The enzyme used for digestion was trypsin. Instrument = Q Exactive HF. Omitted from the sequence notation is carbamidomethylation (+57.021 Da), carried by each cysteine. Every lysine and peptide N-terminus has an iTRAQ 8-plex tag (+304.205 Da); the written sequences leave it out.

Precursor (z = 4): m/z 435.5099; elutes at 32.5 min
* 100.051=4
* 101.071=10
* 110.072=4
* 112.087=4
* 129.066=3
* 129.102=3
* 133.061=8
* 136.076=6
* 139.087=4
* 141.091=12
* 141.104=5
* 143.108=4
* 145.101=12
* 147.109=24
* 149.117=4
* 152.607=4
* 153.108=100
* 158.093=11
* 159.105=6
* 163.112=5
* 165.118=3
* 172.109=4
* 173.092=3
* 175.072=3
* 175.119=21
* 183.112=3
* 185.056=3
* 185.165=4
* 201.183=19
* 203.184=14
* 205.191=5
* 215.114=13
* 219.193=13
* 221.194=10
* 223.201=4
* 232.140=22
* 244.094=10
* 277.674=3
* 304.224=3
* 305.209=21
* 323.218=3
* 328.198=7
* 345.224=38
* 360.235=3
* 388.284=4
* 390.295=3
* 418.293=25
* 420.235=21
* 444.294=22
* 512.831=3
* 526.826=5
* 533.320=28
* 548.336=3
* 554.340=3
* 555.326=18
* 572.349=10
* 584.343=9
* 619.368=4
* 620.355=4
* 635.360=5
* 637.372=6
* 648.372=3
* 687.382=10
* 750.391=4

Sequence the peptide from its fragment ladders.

For the precursor at m/z 435.5099 in charge state 4+, the neutral mass is 1738.010 Da.

y series, C-terminal end first, starting from the mass of water plus a proton (19.018):
y1 175.119: +156.101 = R
y2 232.140: +57.021 = G
y3 345.224: +113.084 = L/I
y4 444.294: +99.070 = V
y5 572.349: +128.055 = Q
y6 687.382: +115.033 = D
The whole peptide (MH+) lies 1051.64 above the last y ion, matching a gap, left open

We read the b series from the N-terminus, starting from a proton (1.007):
b1 418.293: +417.286 = L/I with the terminal +304.21
b2 533.320: +115.027 = D
b3 620.355: +87.035 = S

Joining the ladders at b 620.355 and y 687.382: 432.29 = K(+304.21)

The matched peptide is LDSKDQVLGR, calculated mass 1738.020 Da. The ladders do not distinguish L from I.

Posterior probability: 0.99
Peak labels: 101.07 is immonium Q; 112.09 is immonium R-17; 158.09 is y1-17; 175.12 is y1; 215.11 is y2-17; 232.14 is y2; 328.20 is y3-17; 345.22 is y3; 390.30 is a1; 418.29 is b1; 444.29 is y4; 526.83 is b4^2; 533.32 is b2; 555.33 is y5-17; 572.35 is y5; 584.34 is b5^2; 620.36 is b3; 648.37 is b6^2; 687.38 is y6; 750.39 is int DSKD